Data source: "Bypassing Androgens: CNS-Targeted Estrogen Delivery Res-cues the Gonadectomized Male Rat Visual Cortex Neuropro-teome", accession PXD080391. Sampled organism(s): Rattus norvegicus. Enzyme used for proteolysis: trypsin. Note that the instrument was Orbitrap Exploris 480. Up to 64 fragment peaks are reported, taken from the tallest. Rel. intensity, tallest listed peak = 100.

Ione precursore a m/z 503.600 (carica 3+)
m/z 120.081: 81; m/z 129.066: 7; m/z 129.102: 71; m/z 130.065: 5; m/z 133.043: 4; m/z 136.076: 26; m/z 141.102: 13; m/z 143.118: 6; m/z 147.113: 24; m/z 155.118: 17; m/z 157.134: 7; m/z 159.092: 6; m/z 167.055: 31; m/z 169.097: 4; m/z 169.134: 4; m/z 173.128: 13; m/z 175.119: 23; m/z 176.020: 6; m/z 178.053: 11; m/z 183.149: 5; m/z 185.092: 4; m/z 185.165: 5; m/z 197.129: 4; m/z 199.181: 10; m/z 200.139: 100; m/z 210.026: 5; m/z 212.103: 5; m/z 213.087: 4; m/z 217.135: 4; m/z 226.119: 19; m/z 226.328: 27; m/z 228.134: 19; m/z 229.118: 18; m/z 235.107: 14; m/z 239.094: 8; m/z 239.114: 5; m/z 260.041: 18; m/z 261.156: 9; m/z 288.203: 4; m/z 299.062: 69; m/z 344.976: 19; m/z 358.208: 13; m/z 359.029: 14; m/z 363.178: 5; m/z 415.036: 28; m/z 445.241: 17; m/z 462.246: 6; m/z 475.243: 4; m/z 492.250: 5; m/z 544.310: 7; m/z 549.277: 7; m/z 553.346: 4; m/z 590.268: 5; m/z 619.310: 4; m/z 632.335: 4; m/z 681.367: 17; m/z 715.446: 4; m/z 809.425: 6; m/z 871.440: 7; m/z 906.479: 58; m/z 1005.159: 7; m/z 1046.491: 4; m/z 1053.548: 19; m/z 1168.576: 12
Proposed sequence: NILDFPQHVSPNK [0.99]
Mods: none | Calculated monoisotopic mass: 1507.7783 Da | Share of listed intensity explained: 47% | Neutral mass: 1507.778 Da
Fragment assignments: 147.113 = y1, 261.156 = y2, 358.208 = y3, 445.241 = y4, 544.310 = y5, 681.367 = y6, 809.425 = y7, 906.479 = y8, 1053.548 = y9, 1168.576 = y10, 228.134 = b2, 129.102 = y1-18, 200.139 = a2, 363.178 = internal PQH, 462.246 = internal PQHV, 549.277 = internal PQHVS, 120.081 = F immonium